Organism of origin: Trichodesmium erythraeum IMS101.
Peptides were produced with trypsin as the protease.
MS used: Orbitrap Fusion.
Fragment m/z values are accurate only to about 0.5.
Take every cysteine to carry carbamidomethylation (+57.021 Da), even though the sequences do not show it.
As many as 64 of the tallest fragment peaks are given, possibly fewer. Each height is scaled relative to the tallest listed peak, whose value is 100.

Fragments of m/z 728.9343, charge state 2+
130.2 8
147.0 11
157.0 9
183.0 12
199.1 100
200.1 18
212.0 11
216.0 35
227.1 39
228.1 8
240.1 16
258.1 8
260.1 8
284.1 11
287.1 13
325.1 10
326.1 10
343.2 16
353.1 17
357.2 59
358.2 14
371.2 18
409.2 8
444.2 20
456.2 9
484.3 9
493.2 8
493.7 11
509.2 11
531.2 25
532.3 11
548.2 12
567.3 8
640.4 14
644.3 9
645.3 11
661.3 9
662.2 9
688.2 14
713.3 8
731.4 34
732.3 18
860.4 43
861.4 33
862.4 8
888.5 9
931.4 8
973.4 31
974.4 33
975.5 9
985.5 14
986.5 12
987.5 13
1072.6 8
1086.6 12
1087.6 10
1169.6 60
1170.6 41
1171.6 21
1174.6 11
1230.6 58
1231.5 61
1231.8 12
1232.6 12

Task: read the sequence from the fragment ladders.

The 2+ precursor ion, m/z 728.9343, has neutral mass 1455.854 Da.

y ladder (C-terminus first), start = water + proton (19.018):
y1 147.0: +128.0 = K/Q
y2 260.1: +113.1 = L/I
y3 357.2: +97.1 = P
y4 444.2: +87.0 = S
y5 531.2: +87.0 = S
y6 644.3: +113.1 = L/I
y7 731.4: +87.1 = S
y8 860.4: +129.0 = E
y9 973.4: +113.0 = L/I
y10 1086.6: +113.2 = L/I
y12 1230.6: +144.0 = possibly G + S
MH+ - last y ion: 226.3 = possibly E + P, or L/I + L/I

Reading the b ions from the N-terminus, with a proton (1.007) as the start:
b2 227.1: +226.1 = possibly E + P, or L/I + L/I
b3 284.1: +57.0 = G
b4 371.2: +87.1 = S
b5 484.3: +113.1 = L/I

Partial sequence: {226.1}GSLLESLSSPL(K/Q). L stands for leucine or isoleucine, which have the same mass.

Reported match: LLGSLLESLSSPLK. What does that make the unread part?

Gap 226.1 -> LL (226.168)
Calculated mass 1455.855 Da; observed 1455.854 Da.

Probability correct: 99%
Marked peaks: [(130.2, "y1-NH3+"), (147.0, "y1+"), (199.1, "a2+"), (227.1, "b2+"), (260.1, "y2+"), (284.1, "b3+"), (343.2, "a4+"), (353.1, "b4-H2O+"), (357.2, "y3+"), (358.2, "y3+ isotope"), (371.2, "b4+"), (444.2, "y4+"), (456.2, "a5+"), (484.3, "b5+"), (531.2, "y5+"), (532.3, "y5+ isotope"), (644.3, "y6+"), (731.4, "y7+"), (732.3, "y7+ isotope"), (860.4, "y8+"), (973.4, "y9+"), (985.5, "a10+"), (1072.6, "a11+"), (1086.6, "y10+"), (1087.6, "y10+ isotope"), (1230.6, "y12+")]